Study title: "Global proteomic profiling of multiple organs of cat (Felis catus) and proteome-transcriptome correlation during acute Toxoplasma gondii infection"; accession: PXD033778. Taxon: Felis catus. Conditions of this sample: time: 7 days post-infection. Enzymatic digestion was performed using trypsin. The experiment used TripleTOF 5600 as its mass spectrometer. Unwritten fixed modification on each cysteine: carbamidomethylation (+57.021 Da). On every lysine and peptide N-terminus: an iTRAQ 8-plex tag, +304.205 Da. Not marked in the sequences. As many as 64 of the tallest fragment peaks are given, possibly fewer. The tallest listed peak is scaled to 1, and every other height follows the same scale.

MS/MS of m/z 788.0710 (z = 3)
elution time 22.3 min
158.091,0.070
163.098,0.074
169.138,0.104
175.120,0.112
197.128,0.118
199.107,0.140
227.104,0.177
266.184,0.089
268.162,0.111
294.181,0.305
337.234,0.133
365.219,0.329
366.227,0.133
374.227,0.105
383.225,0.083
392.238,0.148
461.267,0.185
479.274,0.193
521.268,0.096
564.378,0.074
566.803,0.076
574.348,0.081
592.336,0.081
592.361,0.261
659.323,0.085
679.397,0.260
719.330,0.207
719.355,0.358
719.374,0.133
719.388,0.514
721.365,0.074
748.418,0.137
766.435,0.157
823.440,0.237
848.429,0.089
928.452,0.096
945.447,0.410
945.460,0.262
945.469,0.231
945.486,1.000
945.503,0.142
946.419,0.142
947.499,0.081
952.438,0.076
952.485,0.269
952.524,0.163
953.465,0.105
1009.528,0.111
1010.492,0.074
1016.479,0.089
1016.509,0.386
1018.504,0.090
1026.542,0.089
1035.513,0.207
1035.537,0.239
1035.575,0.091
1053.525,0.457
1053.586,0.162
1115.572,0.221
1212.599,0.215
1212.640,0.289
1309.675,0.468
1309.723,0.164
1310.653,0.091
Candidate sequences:
- SSISSGETPPVAPEPTGTSTR: 99%
Chemical formula: C92[13C]7H164N27[15N]O38
Bonds covered: 15 of 20
From protein: Caspase recruitment domain-containing protein (MAVS, A0ABI8AKZ1)
Organism: Felis catus
Residues whose order the peaks leave open: P13-E14, P15-T16, G17-T20
Fragment ions:
m/z 175.120: y1
m/z 521.268: y5
m/z 719.374: y7
m/z 945.460: y9
m/z 1016.509: y10
m/z 1115.572: y11
m/z 1212.640: y12
m/z 1309.675: y13
m/z 392.238: b1
m/z 479.274: b2
m/z 592.361: b3
m/z 679.397: b4
m/z 766.435: b5
m/z 823.440: b6
m/z 952.485: b7
m/z 1053.525: b8
m/z 158.091: y1-NH3
m/z 928.452: y9-NH3
m/z 461.267: b2-H2O
m/z 574.348: b3-H2O
m/z 748.418: b5-H2O
m/z 1035.537: b8-H2O
m/z 294.181: internal PPV
m/z 365.219: internal PPVA